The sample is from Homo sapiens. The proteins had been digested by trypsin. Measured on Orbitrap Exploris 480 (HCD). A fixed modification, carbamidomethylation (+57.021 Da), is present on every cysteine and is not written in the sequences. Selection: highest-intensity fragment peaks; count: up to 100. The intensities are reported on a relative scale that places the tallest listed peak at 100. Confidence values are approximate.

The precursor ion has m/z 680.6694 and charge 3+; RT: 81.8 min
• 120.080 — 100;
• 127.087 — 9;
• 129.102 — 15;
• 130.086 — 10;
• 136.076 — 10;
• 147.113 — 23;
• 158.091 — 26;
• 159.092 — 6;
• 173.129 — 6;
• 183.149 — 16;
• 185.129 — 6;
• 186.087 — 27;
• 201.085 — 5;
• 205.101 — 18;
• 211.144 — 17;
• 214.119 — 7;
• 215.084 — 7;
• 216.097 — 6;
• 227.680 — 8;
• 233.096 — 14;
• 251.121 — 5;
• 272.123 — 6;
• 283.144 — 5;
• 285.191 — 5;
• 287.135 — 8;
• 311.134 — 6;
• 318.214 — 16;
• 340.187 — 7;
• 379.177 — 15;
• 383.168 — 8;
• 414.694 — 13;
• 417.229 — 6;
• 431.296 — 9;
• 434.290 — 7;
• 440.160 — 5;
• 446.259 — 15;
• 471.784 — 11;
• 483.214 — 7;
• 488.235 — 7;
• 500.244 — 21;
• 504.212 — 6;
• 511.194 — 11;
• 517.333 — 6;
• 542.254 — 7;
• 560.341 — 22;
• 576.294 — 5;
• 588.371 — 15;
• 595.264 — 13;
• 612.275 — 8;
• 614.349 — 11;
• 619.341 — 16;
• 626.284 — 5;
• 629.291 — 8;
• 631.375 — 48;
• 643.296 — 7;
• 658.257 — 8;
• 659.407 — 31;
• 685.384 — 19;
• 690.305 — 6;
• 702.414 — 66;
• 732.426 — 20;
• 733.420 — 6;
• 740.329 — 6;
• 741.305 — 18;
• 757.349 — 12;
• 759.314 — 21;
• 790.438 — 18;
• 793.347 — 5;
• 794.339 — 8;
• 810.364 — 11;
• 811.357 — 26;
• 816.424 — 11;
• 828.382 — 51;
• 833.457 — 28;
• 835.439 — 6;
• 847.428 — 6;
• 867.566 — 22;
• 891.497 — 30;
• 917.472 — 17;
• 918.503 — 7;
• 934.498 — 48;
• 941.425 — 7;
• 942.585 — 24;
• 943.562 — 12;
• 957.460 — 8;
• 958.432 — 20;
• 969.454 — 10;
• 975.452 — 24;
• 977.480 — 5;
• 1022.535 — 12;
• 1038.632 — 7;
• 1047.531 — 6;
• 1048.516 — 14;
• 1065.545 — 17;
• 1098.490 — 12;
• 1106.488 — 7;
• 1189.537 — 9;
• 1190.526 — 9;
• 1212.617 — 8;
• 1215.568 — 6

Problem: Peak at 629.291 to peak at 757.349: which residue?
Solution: The gap is 128.058, which matches glutamine (Q), residue mass 128.059.

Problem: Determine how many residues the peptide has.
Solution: 18 residues long.

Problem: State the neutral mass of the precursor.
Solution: Neutral mass: 2038.986 Da; formula: (m/z − 1.00728) × 3.

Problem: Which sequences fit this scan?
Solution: NATNVEQAFMTMAAEIK(+43.01)K
Match probability: 90%

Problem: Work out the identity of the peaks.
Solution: {"y1+ +K": 147.113, "y2+ +K(+43.01)": 318.214, "y3+ +I": 431.296, "y4+ +E": 560.341, "y5+ +A": 631.375, "y6+ +A": 702.414, "y7+ +M": 833.457, "y7++": 417.229, "y8+ +T": 934.498, "y9+ +M": 1065.545, "y10+ +F": 1212.617, "b2+ +NA": 186.087, "b3+ +T": 287.135, "b5+ +NV": 500.244, "b6+ +E": 629.291, "b7+ +Q": 757.349, "b8+ +A": 828.382, "b9+ +F": 975.452, "b10+ +M": 1106.488, "y1-H2O+": 129.102, "y1-NH3+": 130.086, "y5-NH3+": 614.349, "y6-NH3+": 685.384, "y7-NH3+": 816.424, "y8-NH3+": 917.472, "y9-H2O+": 1047.531, "y9-NH3+": 1048.516, "b4-H2O+": 383.168, "b5-NH3+": 483.214, "b7-NH3+": 740.329, "b8-H2O+": 810.364, "b8-NH3+": 811.357, "b9-NH3+": 958.432, "b11-H2O+": 1189.537, "b11-NH3+": 1190.526, "a2+": 158.091, "internal AE": 201.085, "internal MT-CO": 205.101, "internal NV": 214.119, "internal MT-H2O": 215.084, "internal TN": 216.097, "internal MT": 233.096, "internal AAE": 272.123, "internal IK(+43.01)": 285.191, "imm F": 120.080}

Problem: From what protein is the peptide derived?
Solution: Ras-related protein Rab-1B (RAB1B, Q9H0U4), residues 154 to 171 (not unique: other genes encoding it, 1).